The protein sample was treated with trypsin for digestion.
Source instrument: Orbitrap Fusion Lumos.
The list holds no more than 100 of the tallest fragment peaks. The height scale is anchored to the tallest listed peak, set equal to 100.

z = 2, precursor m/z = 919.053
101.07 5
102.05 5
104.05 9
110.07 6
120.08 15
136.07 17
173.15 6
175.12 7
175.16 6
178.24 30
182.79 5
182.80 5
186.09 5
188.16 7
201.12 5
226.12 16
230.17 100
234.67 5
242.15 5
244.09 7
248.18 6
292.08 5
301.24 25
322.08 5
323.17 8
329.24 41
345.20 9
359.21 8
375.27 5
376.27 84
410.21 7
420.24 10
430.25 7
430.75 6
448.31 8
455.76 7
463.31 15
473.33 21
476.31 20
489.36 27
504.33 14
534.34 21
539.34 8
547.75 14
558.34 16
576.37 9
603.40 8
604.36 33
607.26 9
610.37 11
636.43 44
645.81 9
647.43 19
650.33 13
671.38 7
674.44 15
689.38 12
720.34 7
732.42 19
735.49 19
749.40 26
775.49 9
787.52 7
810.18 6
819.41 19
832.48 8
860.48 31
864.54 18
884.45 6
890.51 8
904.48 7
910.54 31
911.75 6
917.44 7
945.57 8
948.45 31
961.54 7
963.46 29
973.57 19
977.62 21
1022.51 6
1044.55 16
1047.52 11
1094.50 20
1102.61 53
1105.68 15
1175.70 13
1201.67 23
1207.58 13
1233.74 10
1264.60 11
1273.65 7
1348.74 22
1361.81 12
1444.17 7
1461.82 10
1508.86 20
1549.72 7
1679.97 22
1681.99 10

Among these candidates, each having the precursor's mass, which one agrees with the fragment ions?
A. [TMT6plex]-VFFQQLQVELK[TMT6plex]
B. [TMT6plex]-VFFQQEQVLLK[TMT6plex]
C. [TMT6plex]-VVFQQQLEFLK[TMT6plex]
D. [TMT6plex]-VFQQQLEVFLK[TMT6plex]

Answer: D ([TMT6plex]-VFQQQLEVFLK[TMT6plex]). Tally of matched b and y ions: 8 for A, 8 for B, 8 for C and 20 for D.

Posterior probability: 0.99
Peaks accounted for:
ion	m/z
imm. Q	101.07
imm. E	102.05
imm. F	120.08
cleaved tag	230.17
internal QL	242.15
a1	301.24
b1	329.24
y1	376.27
a2	448.31
b2	476.31
y2	489.36
a3	576.37
b3	604.36
y3	636.43
b4	732.42
y4	735.49
a5	832.48
b5	860.48
y5	864.54
p-NH3 2+	910.54
a6	945.57
b6	973.57
y6	977.62
b7	1102.61
y7	1105.68
b8	1201.67
y8	1233.74
b9	1348.74
y9	1361.81
b10	1461.82
y10	1508.86